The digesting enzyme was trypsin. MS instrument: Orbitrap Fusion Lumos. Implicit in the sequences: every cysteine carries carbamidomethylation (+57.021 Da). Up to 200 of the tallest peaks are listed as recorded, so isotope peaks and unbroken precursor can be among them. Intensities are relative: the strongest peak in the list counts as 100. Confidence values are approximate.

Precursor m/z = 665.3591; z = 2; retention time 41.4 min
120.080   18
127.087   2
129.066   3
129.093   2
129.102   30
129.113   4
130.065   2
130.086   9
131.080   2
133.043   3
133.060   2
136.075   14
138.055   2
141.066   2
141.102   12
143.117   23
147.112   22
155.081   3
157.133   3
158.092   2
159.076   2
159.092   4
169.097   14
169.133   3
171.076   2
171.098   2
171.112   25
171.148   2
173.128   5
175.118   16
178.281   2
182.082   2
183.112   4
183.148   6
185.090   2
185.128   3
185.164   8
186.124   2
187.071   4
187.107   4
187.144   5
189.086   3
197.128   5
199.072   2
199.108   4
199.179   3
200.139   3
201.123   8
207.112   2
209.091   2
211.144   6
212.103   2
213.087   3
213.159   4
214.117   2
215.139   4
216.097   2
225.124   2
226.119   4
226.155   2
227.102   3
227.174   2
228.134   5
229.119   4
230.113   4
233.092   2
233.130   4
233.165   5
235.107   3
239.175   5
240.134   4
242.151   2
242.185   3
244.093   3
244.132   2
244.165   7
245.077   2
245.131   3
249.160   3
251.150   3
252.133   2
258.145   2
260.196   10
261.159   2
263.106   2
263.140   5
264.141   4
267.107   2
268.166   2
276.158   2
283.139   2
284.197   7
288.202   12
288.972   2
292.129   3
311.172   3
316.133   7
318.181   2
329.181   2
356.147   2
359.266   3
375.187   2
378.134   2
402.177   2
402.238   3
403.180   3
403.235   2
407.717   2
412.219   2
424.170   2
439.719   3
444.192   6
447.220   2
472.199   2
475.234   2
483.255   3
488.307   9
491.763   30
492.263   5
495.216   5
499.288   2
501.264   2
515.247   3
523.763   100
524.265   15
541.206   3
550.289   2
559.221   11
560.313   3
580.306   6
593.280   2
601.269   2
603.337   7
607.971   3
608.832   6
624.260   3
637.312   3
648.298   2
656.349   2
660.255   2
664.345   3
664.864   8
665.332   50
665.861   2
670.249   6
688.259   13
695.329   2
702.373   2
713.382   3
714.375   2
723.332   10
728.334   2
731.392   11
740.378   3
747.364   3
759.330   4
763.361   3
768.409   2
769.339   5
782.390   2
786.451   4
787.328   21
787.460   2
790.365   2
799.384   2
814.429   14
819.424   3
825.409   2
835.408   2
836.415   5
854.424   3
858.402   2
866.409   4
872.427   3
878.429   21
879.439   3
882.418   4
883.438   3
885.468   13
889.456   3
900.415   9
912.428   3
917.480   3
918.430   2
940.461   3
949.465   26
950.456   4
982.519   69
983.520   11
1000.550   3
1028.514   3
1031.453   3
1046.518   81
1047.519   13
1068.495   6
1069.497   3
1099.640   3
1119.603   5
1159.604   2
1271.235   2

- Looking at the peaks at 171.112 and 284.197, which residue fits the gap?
  Gap of 113.085 observed, consistent with residue mass 113.084 for leucine or isoleucine (L/I).

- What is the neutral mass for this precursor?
  Take the m/z, subtract 1.00728, multiply what remains by 2, and you get 1328.704 Da.

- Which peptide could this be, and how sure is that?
  GLIPAM[+15.9949]QDEVIK - 0.99

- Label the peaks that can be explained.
  523.76 [y(9)++], 1046.52 [y(9)], 982.52 [y(9)-CH4SO], 491.76 [y(9)-CH4SO++], 129.10 [y(1)-H2O], 949.47 [y(8)], 171.11 [b(2)], 143.12 [a(2)], 147.11 [y(1)], 878.43 [y(7)], 524.27 [y(9)++ iso1], 814.43 [y(7)-CH4SO], 688.26 [int. PAM[+15.9949]QDE], 885.47 [y(8)-CH4SO], 1047.52 [y(9) iso1], 559.22 [int. PAM[+15.9949]QD], 983.52 [y(9)-CH4SO iso1], 731.39 [y(6)], 260.20 [y(2)], 130.09 [y(1)-NH3], 488.31 [y(4)], 316.13 [int. PAM[+15.9949]], 603.34 [y(5)], 284.20 [b(3)], 580.31 [y(10)++], 444.19 [int. PAM[+15.9949]Q], 492.26 [y(9)-CH4SO++ iso1], 1119.60 [b(11)-CH4SO], 359.27 [y(3)], 879.44 [y(7) iso1], 515.25 [y(9)-NH3++], 1028.51 [y(9)-H2O], 439.72 [y(7)++], 242.19 [y(2)-H2O], 713.38 [y(6)-H2O], 1159.60 [y(10)], 475.23 [y(8)++], 714.38 [y(6)-NH3], 656.35 [precursor-H2O++], 407.72 [y(7)-CH4SO++]

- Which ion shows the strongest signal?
  m/z 523.763, ion y(9)++, the last 9 residues (PAMQDEVIK), charge 2+.

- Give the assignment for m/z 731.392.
  The signal at m/z 731.392 corresponds to y(6), namely the last 6 residues (QDEVIK), charge 1+.

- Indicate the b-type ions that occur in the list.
  b2 and b3.

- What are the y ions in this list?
  y1, y2, y3, y4, y5, y6, y7, y8, y9 and y10.